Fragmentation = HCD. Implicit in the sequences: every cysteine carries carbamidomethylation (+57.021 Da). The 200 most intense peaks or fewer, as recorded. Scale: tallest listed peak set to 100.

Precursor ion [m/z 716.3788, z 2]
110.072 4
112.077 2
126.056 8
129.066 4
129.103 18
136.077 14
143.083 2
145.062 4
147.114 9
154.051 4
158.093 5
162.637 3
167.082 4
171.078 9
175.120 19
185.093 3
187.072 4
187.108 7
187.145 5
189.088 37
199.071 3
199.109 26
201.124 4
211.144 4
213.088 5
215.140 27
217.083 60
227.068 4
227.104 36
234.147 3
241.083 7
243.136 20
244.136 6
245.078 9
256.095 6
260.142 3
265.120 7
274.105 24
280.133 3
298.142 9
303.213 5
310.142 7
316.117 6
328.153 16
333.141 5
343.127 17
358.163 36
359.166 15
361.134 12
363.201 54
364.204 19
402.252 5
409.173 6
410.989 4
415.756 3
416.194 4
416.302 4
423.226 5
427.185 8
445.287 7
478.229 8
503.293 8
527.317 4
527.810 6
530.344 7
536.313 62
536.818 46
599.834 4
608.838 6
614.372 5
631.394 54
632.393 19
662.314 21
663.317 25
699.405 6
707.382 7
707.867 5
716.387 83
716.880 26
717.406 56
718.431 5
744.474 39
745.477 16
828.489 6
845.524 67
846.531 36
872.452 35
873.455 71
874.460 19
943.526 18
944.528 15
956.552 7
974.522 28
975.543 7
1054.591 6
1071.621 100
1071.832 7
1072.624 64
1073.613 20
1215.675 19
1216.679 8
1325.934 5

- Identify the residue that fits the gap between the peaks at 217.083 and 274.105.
  The residue mass of glycine (G) is 57.021, which matches the gap of 57.022.

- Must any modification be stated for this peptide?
  Negative.

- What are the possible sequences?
  SEGSPETLTNLRK [0.99]

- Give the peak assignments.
  129.103 is y(1)-H2O, 145.062 is internal GS, 147.114 is y(1), 167.082 is internal SP-H2O, 185.093 is internal SP, 187.072 is internal EG, 187.145 is internal TL-CO, 189.088 is a(2), 199.071 is b(2)-H2O, 199.109 is internal PE-CO, 215.140 is internal TL, 217.083 is b(2), 227.104 is internal PE, 256.095 is b(3)-H2O, 274.105 is b(3), 303.213 is y(2), 310.142 is internal PET-H2O, 328.153 is internal PET, 333.141 is a(4), 343.127 is b(4)-H2O, 361.134 is b(4), 416.302 is y(3), 530.344 is y(4), 536.313 is y(9)(2+), 536.818 is y(9)(2+) isotope, 599.834 is y(11)-NH3(2+), 614.372 is y(5)-NH3, 631.394 is y(5), 632.393 is y(5) isotope, 707.382 is precursor-H2O(2+), 707.867 is precursor-NH3(2+), 744.474 is y(6), 745.477 is y(6) isotope, 828.489 is y(7)-NH3, 845.524 is y(7), 846.531 is y(7) isotope, 956.552 is y(8)-H2O, 1054.591 is y(9)-NH3, 1071.621 is y(9), 1072.624 is y(9) isotope, 1215.675 is y(11), 1216.679 is y(11) isotope

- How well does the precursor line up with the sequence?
  By calculation the m/z is 716.3755, which means an error of +4.6 ppm.

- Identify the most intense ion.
  The annotation at m/z 1071.621 is y(9), which stands for the last 9 residues (PETLTNLRK), charge 1+.